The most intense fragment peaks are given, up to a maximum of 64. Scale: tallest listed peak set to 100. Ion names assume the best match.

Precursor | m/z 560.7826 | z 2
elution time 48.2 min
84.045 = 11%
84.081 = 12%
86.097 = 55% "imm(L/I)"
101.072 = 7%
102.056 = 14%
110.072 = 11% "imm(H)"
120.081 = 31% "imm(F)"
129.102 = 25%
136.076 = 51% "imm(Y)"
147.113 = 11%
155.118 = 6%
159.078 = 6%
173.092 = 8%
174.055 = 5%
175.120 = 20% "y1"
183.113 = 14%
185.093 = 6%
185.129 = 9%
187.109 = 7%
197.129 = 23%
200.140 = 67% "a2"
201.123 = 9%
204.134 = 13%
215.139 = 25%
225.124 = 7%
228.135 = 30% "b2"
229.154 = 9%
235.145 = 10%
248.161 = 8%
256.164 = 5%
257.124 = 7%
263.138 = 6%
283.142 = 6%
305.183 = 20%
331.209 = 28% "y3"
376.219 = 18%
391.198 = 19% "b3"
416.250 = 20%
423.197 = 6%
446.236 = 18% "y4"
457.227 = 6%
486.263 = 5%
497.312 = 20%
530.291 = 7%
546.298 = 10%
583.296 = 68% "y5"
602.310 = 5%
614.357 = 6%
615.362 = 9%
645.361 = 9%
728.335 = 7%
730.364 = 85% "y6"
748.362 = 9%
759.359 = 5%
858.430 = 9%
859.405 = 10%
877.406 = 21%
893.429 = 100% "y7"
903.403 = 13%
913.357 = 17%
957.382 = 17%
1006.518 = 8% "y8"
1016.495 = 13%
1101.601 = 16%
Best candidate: NLYFHDVGR [99%]
PTMs: none
Formula: C51H73N15O14
Calculated monoisotopic mass: 1119.5461 Da
Precursor error: +4.0 ppm
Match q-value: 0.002
Protein's organism: Homo sapiens
Precursor neutral mass: 1119.551 Da
Stretches of unproven order: V7-G8

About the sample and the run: The biological source of the sample is Homo sapiens. Conditions of this sample: extract: MHC class I immunoprecipitated peptides. The peptides under study were measured in the absence of a protease digestion step. MS instrument: orbitrap.